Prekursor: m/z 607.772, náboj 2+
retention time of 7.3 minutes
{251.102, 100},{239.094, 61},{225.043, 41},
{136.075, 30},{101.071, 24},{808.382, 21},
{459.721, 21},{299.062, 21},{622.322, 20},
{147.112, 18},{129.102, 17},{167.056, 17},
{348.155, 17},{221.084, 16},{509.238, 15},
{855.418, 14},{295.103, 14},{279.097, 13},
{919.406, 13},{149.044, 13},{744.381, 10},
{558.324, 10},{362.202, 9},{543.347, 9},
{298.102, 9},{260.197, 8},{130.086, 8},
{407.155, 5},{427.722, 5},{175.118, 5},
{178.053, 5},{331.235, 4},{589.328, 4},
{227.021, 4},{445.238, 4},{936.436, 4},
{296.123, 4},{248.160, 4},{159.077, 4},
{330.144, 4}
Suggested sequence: DYQE[Carbamidomethyl]LM[Oxidation]NTK (fairly high, 90%)
Formula: C50H79N13O20S | Calculated mass: 1213.5285 Da | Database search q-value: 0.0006 | Protein: Keratin, type II cytoskeletal 1 (KRT1, P04264)
Explained peaks: 147.112 = y1, 248.160 = y2, 362.202 = y3, 509.238 = y4, 622.322 = y5, 808.382 = y6, 936.436 = y7, 279.097 = b2, 407.155 = b3, 129.102 = y1-H2O, 130.086 = y1-NH3, 445.238 = y4-CH4SO, 558.324 = y5-CH4SO, 459.721 = y7-H2O++, 251.102 = a2, 101.071 = immonium Q, 136.075 = immonium Y

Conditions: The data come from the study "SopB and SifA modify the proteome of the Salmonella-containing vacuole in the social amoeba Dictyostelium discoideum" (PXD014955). Species listed for the study: Dictyostelium discoideum and Salmonella enterica subsp. enterica serovar Typhimurium str. 14028S. Sample details: fraction: gel slice 3. The enzyme used for digestion was trypsin. Acquisition details: instrument Q Exactive, fragmentation HCD.